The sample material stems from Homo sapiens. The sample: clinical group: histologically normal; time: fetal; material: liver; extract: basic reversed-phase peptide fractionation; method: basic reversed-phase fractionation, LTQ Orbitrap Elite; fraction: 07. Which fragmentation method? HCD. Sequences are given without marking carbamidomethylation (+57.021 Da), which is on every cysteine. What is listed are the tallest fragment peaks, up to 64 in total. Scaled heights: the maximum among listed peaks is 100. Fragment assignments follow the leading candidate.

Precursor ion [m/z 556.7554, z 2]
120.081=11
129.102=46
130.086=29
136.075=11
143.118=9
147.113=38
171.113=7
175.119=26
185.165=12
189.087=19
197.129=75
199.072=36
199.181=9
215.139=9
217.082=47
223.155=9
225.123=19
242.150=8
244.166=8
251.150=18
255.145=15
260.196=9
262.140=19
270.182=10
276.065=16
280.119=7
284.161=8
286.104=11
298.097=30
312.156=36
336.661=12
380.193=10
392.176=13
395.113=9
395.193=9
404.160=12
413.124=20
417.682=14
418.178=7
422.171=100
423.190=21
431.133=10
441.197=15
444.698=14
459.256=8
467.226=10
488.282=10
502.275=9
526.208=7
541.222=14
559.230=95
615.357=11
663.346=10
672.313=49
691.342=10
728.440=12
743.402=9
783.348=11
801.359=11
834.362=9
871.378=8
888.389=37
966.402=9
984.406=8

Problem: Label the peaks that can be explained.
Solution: 147.113 y1, 262.140 y2, 422.171 y3, 559.230 y4, 280.119 y4 2+, 672.313 y5, 336.661 y5 2+, 801.359 y6, 888.389 y7, 444.698 y7 2+, 225.123 b2, 312.156 b3, 441.197 b4, 691.342 b6, 966.402 b8, 129.102 y1-H2O, 130.086 y1-NH3, 404.160 y3-H2O, 541.222 y4-H2O, 783.348 y6-H2O, 392.176 y6-H2O 2+, 423.190 b4-H2O, 197.129 a2, 284.161 a3, 663.346 a6, 189.087 internal SE-CO, 199.072 internal SE-H2O, 217.082 internal SE, 223.155 internal LH-CO, 251.150 internal LH, 276.065 internal CD, 298.097 internal HC, 380.193 internal ELH, 413.124 internal HCD, 467.226 internal SELH, 526.208 internal LHCD

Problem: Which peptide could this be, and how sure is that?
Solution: {"(-17.03)-QLSELHCDK": "99%"}

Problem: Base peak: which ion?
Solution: m/z: 422.171 | Ion: y3 | Description: the last 3 residues (CDK), charge 1+

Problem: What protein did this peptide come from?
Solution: Hemoglobin subunit delta (HBD, P02042), residues 88 to 96; it is shared, with other genes numbering 2.

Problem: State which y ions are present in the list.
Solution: y1, y2, y3, y4, y5, y6 and y7.